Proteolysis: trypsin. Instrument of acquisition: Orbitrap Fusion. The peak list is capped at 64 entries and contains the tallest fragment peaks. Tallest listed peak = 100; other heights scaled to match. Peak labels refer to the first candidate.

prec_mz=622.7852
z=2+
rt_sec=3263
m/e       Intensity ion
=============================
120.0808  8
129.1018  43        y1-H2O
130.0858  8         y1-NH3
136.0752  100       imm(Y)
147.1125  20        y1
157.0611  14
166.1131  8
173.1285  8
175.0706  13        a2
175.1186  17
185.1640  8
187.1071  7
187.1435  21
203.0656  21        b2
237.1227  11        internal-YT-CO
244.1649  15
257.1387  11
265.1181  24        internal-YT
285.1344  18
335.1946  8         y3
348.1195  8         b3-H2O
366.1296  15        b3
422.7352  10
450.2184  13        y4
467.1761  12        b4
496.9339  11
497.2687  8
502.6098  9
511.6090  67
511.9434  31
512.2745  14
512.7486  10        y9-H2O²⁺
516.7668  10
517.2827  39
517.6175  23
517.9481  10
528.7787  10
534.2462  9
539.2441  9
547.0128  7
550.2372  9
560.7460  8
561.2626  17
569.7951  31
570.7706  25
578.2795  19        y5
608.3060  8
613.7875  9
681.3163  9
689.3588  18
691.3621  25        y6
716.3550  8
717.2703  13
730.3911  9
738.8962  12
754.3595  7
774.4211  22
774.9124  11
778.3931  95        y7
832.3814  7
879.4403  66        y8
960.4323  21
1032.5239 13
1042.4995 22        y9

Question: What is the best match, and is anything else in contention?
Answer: SDYTSLQDSTK (prob. 99%)

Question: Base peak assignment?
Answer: m/z: 136.0752 | Ion: imm(Y) | Description: the immonium ion of tyrosine